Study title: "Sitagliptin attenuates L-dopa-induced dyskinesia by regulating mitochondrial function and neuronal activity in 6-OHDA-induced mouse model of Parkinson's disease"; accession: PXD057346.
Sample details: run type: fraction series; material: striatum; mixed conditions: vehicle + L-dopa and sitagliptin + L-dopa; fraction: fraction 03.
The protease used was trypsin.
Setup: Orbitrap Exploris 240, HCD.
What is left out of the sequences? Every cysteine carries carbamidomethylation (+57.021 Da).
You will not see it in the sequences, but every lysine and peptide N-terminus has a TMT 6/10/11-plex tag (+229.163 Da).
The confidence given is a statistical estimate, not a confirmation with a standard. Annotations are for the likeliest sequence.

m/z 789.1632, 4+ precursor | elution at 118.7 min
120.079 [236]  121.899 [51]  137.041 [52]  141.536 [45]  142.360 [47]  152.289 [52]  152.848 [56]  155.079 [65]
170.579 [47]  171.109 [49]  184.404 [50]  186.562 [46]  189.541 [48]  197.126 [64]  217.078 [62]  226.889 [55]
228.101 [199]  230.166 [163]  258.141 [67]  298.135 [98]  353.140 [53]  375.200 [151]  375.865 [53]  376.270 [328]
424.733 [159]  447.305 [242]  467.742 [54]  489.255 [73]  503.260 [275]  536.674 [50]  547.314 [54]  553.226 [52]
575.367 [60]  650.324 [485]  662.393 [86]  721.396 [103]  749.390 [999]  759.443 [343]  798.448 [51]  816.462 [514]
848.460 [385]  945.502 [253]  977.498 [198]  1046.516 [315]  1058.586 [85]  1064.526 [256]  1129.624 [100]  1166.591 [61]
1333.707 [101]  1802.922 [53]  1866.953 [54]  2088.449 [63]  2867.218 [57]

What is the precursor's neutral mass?
In daltons, 3152.624, from (m/z − 1.00728) × 4.

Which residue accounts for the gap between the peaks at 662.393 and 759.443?
The gap comes to 97.050. The residue that fits is proline (P), residue mass 97.053.

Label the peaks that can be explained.
* 376.270 = y1 +K
* 447.305 = y2 +A
* 575.367 = y3 +Q
* 662.393 = y4 +S
* 759.443 = y5 +P
* 816.462 = y6 +G
* 945.502 = y7 +E
* 1058.586 = y8 +I
* 1129.624 = y9 +A
* 1333.707 = y11 +GF
* 503.260 = b3 +SAD
* 650.324 = b4 +F
* 749.390 = b5 +V
* 848.460 = b6 +V
* 977.498 = b7 +E
* 1064.526 = b8 +S
* 798.448 = y6-H2O
* 1046.516 = b8-H2O
* 1802.922 = b16-H2O
* 721.396 = a5
* 155.079 = internal GP
* 171.109 = internal IG
* 217.078 = internal ES
* 258.141 = internal SIG
* 120.079 = imm. F
* 230.166 = cleaved tag

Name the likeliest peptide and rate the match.
SADFVVESIGSEVGTLGFAIEGPSQAK, probability 99%

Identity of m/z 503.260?
Ion: b3. m/z: 503.260. Corresponds to the first 3 residues (SAD), charge 1+.

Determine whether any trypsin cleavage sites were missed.
The peptide contains none.